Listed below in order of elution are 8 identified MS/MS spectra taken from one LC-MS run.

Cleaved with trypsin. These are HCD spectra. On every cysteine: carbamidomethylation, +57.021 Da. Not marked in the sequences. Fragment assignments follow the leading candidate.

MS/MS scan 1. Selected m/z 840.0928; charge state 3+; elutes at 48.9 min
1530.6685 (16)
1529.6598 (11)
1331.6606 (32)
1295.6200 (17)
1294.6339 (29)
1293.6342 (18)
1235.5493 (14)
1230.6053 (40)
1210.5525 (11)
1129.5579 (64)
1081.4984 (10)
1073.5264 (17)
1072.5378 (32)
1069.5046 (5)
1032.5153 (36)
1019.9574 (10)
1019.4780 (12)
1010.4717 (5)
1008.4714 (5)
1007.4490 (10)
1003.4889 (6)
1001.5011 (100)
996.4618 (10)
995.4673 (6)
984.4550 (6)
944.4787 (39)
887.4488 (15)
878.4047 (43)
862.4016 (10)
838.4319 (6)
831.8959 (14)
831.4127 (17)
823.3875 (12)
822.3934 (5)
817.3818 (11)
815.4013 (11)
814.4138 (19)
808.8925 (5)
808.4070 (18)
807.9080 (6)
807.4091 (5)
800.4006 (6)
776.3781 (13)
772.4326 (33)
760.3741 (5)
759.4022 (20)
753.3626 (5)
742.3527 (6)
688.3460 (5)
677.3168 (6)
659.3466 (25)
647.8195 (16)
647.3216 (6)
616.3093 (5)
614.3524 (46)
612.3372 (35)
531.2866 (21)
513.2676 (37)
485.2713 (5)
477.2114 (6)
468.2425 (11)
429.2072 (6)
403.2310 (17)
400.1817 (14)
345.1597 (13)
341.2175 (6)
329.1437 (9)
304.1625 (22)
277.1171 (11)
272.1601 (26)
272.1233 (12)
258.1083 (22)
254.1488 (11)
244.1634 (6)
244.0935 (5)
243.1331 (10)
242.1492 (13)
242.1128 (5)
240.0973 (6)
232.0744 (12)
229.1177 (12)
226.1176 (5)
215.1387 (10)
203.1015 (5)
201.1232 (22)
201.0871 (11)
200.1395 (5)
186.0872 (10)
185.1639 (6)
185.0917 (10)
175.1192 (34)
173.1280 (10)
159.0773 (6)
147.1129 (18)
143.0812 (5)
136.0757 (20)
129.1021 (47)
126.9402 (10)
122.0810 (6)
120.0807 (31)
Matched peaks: y1 +R (175.12); y2 +E (304.16); y3 +V (403.23); y4 +Q (531.29); y5 +Q (659.35); y6 +L (772.43); y7 +D (887.45); y8 +G (944.48); y9 +G (1001.50); y10 +A (1072.54); y11 +G (1129.56); y12 +T (1230.61); y13 +T (1331.66); y16++ +GQV (808.41); y20++ (1003.49); b2 +AA (143.08); b3 +E (272.12); b4 +Q (400.18); b5 +L (513.27); b6 +V (612.34); b7 +F (759.40); a5 (485.27); int(TG) (159.08); int(VT-CO) (173.13); int(TT-H2O) (185.09); int(GQ) (186.09); int(AE) (201.09); int(VT) (201.12); int(TT) (203.10); int(DL) (229.12); int(EQ-H2O) (240.10); int(QL) (242.15); int(EQ) (258.11); int(AEQ) (329.14); int(QLV) (341.22); imm F (120.08)
Best hit: AAEQLVFGSGQVTTGAGGDLQQVER
Assignment confidence: 0.99
Modifications: none
Elemental formula: C106H172N32O39
Monoisotopic mass: 2517.2459 Da
Cleavages seen: 20 of 24
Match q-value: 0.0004
Precursor neutral mass: 2517.257 Da

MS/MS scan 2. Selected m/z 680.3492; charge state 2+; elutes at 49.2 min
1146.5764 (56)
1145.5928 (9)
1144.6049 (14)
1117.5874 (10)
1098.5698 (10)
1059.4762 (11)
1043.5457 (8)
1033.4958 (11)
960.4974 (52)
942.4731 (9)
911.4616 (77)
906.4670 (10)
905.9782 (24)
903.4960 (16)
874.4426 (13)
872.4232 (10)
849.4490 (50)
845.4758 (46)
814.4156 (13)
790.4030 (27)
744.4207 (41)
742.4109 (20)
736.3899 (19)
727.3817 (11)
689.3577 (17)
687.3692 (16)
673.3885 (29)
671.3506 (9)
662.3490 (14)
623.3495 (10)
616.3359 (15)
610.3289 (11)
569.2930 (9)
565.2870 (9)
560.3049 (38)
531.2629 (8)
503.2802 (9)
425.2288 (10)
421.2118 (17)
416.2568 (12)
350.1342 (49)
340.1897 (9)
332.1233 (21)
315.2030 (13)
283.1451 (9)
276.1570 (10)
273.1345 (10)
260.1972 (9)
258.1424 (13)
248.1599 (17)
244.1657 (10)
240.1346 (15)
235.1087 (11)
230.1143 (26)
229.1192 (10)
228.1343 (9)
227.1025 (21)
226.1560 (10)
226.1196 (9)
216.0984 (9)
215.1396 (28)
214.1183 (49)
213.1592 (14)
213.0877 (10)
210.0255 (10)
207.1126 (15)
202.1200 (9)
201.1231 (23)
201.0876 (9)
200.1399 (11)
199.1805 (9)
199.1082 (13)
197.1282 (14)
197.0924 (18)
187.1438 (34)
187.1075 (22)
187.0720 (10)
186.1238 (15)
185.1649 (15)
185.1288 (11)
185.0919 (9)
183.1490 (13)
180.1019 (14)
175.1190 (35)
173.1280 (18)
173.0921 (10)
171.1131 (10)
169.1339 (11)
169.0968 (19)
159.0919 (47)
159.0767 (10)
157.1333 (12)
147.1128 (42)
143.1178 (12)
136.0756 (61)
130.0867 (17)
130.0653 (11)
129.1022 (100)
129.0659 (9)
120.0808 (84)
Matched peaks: y1 +K (147.11); y2 +E (276.16); y4 +NI (503.28); y5 +G (560.30); y6 +L (673.39); y7 +A (744.42); y8 +T (845.48); y9 +D (960.50); y10 +W (1146.58); b2 +VN (214.12); y1-H2O (129.10); y1-NH3 (130.09); y2-H2O (258.14); y10-NH3++ (565.29); b2-NH3 (197.09); a2 (186.12); precursor-H2O++ (671.35); imm W (159.09)
Best hit: VNWDTALGNIEK
Assignment confidence: 0.99
Modifications: none
Elemental formula: C60H94N16O20
Monoisotopic mass: 1358.6830 Da
Cleavages seen: 9 of 11
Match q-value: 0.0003
Precursor neutral mass: 1358.684 Da

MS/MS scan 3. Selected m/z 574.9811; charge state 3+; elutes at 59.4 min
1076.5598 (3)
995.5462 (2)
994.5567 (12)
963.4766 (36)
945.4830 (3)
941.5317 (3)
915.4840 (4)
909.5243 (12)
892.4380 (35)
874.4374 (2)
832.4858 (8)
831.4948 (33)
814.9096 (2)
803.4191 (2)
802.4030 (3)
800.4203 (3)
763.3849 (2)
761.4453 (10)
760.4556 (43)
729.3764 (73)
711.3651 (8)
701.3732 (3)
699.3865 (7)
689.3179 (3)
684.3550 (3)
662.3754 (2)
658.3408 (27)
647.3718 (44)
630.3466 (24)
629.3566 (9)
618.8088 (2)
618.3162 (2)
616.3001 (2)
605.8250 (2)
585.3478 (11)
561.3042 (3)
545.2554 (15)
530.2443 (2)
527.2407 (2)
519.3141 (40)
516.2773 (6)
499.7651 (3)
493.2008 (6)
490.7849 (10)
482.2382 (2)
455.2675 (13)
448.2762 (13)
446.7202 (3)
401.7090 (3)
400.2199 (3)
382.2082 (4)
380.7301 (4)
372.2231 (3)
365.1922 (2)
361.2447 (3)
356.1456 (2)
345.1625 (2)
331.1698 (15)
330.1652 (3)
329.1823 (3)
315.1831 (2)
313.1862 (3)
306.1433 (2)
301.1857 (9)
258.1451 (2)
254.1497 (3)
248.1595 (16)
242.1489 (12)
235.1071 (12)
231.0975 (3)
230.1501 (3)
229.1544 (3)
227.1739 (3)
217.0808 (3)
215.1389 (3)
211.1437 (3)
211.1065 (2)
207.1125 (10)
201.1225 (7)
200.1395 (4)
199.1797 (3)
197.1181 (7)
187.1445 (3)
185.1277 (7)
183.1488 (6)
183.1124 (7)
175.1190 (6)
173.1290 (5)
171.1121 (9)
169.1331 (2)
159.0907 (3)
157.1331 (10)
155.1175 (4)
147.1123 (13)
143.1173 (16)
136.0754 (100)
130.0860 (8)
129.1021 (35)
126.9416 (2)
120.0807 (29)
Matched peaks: y1 +K (147.11); y2 +T (248.16); y3 +I (361.24); y4 +S (448.28); y5 +A (519.31); y6 +Q (647.37); y7 +L (760.46); y7++ (380.73); y8 +A (831.49); y9 +Y (994.56); b2 +KA (200.14); b3 +E (329.18); b5 +SE (545.26); b6 +L (658.34); b7 +A (729.38); b7++ (365.19); b8 +Y (892.44); b8++ (446.72); b9 +A (963.48); b9++ (482.24); b10 +L (1076.56); y1-H2O (129.10); y1-NH3 (130.09); y2-H2O (230.15); y6-H2O (629.36); y6-NH3 (630.35); y6-H2O++ (315.18); b2-NH3 (183.11); b5-H2O (527.24); b7-H2O (711.37); b8-H2O (874.44); a3 (301.19); int(LA-CO) (157.13); int(SI-CO) (173.13); int(LA) (185.13); int(IT-CO) (187.14); int(SI) (201.12); int(AY-CO) (207.11); int(IT) (215.14); int(ES) (217.08); int(AY) (235.11); int(LQ) (242.15); int(AYA) (306.14); int(ALQ) (313.19); int(SEL) (330.17); int(LQAS) (400.22); imm Y (136.08)
Best hit: KAESELAYALQASITK
Assignment confidence: 0.99
Modifications: none
Elemental formula: C76H127N19O26
Monoisotopic mass: 1721.9200 Da
Cleavages seen: 13 of 15
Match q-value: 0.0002
Precursor neutral mass: 1721.921 Da

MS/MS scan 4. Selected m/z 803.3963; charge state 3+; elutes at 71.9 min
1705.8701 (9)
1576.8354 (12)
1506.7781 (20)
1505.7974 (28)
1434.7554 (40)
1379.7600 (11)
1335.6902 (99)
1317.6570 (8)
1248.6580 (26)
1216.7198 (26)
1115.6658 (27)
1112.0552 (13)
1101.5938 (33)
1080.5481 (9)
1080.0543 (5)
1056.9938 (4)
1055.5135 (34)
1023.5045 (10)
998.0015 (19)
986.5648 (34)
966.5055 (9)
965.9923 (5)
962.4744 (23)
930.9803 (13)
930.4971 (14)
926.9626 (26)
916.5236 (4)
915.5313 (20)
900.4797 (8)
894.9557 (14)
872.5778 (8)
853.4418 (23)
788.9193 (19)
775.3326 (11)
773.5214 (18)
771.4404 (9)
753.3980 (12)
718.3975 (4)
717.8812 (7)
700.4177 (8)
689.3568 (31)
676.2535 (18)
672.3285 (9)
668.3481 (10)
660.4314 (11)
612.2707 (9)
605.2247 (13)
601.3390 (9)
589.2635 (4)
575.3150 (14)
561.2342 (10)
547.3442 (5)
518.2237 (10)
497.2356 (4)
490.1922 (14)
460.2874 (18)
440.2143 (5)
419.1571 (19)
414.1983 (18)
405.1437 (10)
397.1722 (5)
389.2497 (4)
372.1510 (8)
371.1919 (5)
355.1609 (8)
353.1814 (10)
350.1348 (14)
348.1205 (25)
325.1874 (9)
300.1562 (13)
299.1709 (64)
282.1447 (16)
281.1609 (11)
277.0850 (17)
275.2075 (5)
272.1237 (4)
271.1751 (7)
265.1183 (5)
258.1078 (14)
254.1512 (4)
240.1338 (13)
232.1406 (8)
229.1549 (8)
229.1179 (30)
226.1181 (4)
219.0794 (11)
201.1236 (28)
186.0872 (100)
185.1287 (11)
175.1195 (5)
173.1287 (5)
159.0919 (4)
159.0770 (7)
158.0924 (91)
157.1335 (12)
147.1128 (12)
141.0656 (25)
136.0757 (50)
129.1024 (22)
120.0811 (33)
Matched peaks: y1 +K (147.11); y2 +K (275.21); y3 +N (389.25); y4 +A (460.29); y5 +D (575.32); y6 +N (689.36); y8 +LL (915.53); y9 +A (986.56); y10 +D (1101.59); y11 +F (1248.66); y12 +S (1335.69); y12++ (668.35); y13 +V (1434.76); y13++ (717.88); y14 +A (1505.80); y14++ (753.40); y15 +A (1576.84); y15++ (788.92); y16 +E (1705.87); y16++ (853.44); y17++ +M(+15.99) (926.96); y18++ +A (962.47); y19++ +A (998.00); y20++ +D (1055.51); y21++ +L (1112.06); b2 +NA (186.09); b3 +L (299.17); b4 +D (414.20); y1-H2O (129.10); y6-NH3 (672.33); y17-CH4SO++ (894.96); y19-CH4SO++ (965.99); y20-CH4SO++ (1023.50); y21-CH4SO++ (1080.05); b3-H2O (281.16); b3-NH3 (282.14); b4-NH3 (397.17); a2 (158.09); a3 (271.18); int(AL-CO) (157.13); int(AL) (185.13); int(LD-CO) (201.12); int(AM(+15.99)) (219.08); int(LD) (229.12); int(DAA) (258.11); int(EAA) (272.12); int(M(+15.99)E) (277.09); int(ALD) (300.16); int(AM(+15.99)E) (348.12); int(SFD) (350.13); int(ALDA) (371.19); int(DAAM(+15.99)) (405.14); int(AAM(+15.99)E) (419.16); imm F (120.08); y21-CH4SO++ isotope (1080.55)
Best hit: NALDAAM(+15.99)EAAVSFDALLNDANKK
Assignment confidence: 0.99
Modifications: oxidation on M7
Elemental formula: C102H166N28O37S
Monoisotopic mass: 2407.1689 Da
Cleavages seen: 20 of 22
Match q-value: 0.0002
Precursor neutral mass: 2407.167 Da

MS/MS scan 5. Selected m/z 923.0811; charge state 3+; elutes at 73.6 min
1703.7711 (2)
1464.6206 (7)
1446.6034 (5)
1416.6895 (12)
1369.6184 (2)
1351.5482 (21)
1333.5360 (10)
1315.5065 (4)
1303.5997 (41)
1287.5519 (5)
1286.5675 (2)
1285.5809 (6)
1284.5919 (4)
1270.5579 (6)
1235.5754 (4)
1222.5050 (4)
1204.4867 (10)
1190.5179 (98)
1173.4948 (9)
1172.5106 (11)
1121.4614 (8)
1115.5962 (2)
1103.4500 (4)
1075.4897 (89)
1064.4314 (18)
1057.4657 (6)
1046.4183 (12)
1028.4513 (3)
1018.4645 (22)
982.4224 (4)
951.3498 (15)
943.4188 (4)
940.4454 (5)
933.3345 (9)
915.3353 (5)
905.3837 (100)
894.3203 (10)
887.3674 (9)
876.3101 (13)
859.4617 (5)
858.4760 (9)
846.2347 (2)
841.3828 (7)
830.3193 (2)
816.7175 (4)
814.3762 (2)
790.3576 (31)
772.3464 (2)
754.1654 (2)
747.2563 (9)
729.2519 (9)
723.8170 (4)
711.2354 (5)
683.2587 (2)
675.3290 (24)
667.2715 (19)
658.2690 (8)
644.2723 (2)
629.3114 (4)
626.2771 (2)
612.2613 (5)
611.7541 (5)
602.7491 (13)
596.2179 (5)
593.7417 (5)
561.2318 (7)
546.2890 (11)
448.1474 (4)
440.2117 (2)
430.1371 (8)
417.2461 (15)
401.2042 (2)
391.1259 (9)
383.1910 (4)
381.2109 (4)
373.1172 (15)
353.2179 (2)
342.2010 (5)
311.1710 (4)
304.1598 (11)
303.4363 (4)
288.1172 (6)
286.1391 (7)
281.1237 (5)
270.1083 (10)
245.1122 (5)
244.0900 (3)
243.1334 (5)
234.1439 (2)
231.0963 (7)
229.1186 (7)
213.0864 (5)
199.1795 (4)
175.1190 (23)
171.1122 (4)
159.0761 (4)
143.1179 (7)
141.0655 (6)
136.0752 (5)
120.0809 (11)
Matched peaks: y1 +R (175.12); y2 +E (304.16); y3 +L (417.25); y4 +E (546.29); y5 +E (675.33); y6 +D (790.36); y7 +D (905.38); y8 +I (1018.46); y9 +G (1075.49); y10 +D (1190.52); y11 +L (1303.60); y12 +L (1416.69); y15 +GTE (1703.77); b3 +EGG (244.09); b4 +M(+15.99) (391.13); b5 +G (448.15); b8 +PSD (747.26); b9 +F (894.32); b10 +G (951.35); b11 +L (1064.43); b12 +G (1121.46); b13 +T (1222.51); b14 +E (1351.55); b15 +L (1464.62); y6-H2O (772.35); y7-H2O (887.37); y9-H2O (1057.47); y10-H2O (1172.51); y10-NH3 (1173.49); y11-H2O (1285.58); y11-NH3 (1286.57); b4-H2O (373.12); b5-H2O (430.14); b8-CH4SO (683.26); b8-H2O (729.25); b9-H2O (876.31); b10-H2O (933.33); b11-H2O (1046.42); b12-H2O (1103.45); b13-H2O (1204.49); b14-CH4SO (1287.55); b14-H2O (1333.54); b15-H2O (1446.60); a2 (159.08); int(GL-CO) (143.12); int(GL) (171.11); int(TE-H2O) (213.09); int(LD) (229.12); int(TE) (231.10); int(EL) (243.13); int(GTE-H2O) (270.11); int(LDG) (286.14); int(GTE) (288.12); int(LLD) (342.20); int(LGTE) (401.20); imm F (120.08)
Best hit: EGGM(+15.99)GPSDFGLGTELLDGIDDEELER
Assignment confidence: 0.99
Modifications: oxidation on M4
Elemental formula: C115H179N29O48S
Monoisotopic mass: 2766.2178 Da
Cleavages seen: 21 of 25
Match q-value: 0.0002
Precursor neutral mass: 2766.221 Da

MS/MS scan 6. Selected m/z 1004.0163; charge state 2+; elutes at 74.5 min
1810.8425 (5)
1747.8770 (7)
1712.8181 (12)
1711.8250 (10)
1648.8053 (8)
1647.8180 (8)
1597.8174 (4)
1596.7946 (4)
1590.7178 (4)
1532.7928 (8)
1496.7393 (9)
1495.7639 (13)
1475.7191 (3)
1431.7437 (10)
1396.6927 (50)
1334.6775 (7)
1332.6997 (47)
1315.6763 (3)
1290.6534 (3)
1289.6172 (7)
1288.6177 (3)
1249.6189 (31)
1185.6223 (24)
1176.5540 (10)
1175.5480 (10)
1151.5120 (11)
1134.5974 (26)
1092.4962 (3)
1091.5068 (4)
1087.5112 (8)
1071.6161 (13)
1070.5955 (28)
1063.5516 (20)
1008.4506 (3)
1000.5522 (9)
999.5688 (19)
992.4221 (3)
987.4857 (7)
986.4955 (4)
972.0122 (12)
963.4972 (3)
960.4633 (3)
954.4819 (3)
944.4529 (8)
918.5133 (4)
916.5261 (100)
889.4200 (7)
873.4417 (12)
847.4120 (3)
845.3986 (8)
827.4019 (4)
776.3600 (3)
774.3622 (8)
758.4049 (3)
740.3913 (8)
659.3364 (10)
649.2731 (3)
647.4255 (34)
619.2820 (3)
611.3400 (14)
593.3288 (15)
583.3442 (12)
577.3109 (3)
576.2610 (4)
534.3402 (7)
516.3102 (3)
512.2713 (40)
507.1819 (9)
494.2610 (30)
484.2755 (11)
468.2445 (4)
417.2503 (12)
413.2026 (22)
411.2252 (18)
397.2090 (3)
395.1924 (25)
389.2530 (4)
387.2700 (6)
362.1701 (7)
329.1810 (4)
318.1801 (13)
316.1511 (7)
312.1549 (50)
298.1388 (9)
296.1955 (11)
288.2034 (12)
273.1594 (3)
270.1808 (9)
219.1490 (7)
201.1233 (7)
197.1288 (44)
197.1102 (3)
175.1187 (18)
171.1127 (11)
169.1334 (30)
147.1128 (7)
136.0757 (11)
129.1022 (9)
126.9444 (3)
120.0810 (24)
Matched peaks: y1 +R (175.12); y2 +L (288.20); y3 +V (387.27); y4 +F (534.34); y5 +L (647.43); y8 +PGD (916.53); y9 +M(+15.99) (1063.55); y10 +A (1134.60); y11 +D (1249.62); y12 +F (1396.69); y13 +V (1495.76); y14 +T (1596.79); y15 +D (1711.83); y17++ +PV (954.48); b2 +VP (197.13); b3 +V (296.20); b4 +D (411.23); b5 +T (512.27); b6 +V (611.34); b7 +F (758.40); b8 +D (873.44); b10 +AM(+15.99) (1091.51); y9-CH4SO (999.57); y10-CH4SO (1070.60); y11-CH4SO (1185.62); y12-CH4SO (1332.70); y15-H2O++ (847.41); b5-H2O (494.26); b6-H2O (593.33); b7-H2O (740.39); a2 (169.13); a5 (484.28); a6 (583.34); precursor-CH4SO++ (972.01); int(TV) (201.12); int(VDT-H2O) (298.14); int(PVD) (312.15); int(VDT) (316.15); int(VFD) (362.17); int(PVDT) (413.20); int(PVDTVF) (659.34); imm F (120.08); y15 isotope (1712.82)
Best hit: VPVDTVFDAM(+15.99)PGDLFVLR
Assignment confidence: 0.99
Modifications: oxidation on M10
Elemental formula: C92H143N21O27S
Monoisotopic mass: 2006.0183 Da
Cleavages seen: 15 of 17
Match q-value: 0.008
Precursor neutral mass: 2006.018 Da
Probably mixed in: VAFVDWINTALQDDAEAK (2+, m/z 1003.50): y1 (147.11); b2 (171.11); b3 (318.18); b4 (417.25); y8 (889.42); y9 (960.46); y11 (1175.55)

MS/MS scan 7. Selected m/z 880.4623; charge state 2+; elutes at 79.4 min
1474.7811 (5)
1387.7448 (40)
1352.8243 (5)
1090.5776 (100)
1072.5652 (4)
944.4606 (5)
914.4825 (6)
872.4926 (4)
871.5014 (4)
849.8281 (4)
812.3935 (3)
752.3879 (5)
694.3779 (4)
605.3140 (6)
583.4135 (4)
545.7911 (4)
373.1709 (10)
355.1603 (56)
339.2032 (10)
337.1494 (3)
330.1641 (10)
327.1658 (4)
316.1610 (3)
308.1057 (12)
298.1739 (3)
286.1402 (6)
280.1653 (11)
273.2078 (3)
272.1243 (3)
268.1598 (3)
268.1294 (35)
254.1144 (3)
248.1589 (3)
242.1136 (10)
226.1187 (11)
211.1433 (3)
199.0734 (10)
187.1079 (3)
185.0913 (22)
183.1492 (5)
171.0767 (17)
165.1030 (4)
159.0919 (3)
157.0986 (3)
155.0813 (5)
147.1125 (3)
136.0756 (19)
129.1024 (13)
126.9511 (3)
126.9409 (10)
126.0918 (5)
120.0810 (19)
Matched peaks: y1 +K (147.11); y5 (605.31); y6 +F (752.39); y9 +PQL (1090.58); y9++ (545.79); y12 +PSI (1387.74); y12++ (694.38); y13 +S (1474.78); b2 +(+42.01)-AA (185.09); b3 +T (286.14); b4 +S (373.17); y1-H2O (129.10); y9-H2O (1072.57); b3-H2O (268.13); b4-H2O (355.16); a2 (157.10); int(IP-CO) (183.15); int(IP) (211.14); int(PQ) (226.12); int(SPS-H2O) (254.11); int(SPS) (272.12); int(PSI-H2O) (280.17); int(PSI) (298.17); int(IPQ) (339.20); imm F (120.08)
Best hit: (+42.01)-AATSPSIPQLFTELDK
Assignment confidence: 0.90
Modifications: acetylation on the N-terminus
Elemental formula: C79H126N18O27
Monoisotopic mass: 1758.9040 Da
Cleavages seen: 7 of 15
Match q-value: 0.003
Precursor neutral mass: 1758.910 Da

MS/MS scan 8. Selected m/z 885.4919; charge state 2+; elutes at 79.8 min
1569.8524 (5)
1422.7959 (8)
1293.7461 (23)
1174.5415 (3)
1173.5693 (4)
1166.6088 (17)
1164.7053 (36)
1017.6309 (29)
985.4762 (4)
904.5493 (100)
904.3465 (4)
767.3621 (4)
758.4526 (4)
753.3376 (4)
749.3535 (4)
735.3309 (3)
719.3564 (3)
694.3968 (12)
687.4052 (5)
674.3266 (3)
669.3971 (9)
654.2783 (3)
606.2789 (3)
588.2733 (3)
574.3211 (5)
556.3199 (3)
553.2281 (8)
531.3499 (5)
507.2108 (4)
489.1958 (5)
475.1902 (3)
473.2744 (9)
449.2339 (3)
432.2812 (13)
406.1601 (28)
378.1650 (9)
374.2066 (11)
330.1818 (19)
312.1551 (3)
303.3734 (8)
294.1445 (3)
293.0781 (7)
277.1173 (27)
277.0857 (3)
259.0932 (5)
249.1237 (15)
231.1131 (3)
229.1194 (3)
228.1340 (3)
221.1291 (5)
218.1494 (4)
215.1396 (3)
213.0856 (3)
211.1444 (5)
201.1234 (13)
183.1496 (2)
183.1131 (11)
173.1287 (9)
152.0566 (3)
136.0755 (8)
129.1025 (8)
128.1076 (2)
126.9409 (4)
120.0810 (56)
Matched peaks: y2 +AK (218.15); y4 +TL (432.28); y5 +V (531.35); y8 +PIY (904.55); y9 +L (1017.63); y10 +F (1164.71); y11 +E (1293.75); y12 +E (1422.80); y13 +F (1569.85); b2 +VT (201.12); b5 +FEE (606.28); b6 +F (753.34); y1-H2O (129.10); b2-H2O (183.11); b3-H2O (330.18); b5-H2O (588.27); b6-H2O (735.33); a2 (173.13); int(LP-CO) (183.15); int(LP) (211.14); int(TL) (215.14); int(TF-CO) (221.13); int(TF-H2O) (231.11); int(TF) (249.12); int(EE) (259.09); int(FE) (277.12); int(PIY) (374.21); int(TFE) (378.17); int(FEE) (406.16); int(PIYV) (473.27); int(TFEE) (507.21); int(FEEF) (553.23); int(PIYVT) (574.32); int(PIYVTL) (687.41); imm F (120.08); imm Y (136.08)
Best hit: VTFEEFLPIYVTLAK
Assignment confidence: 0.99
Modifications: none
Elemental formula: C87H132N16O23
Monoisotopic mass: 1768.9651 Da
Cleavages seen: 9 of 14
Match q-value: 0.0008
Precursor neutral mass: 1768.969 Da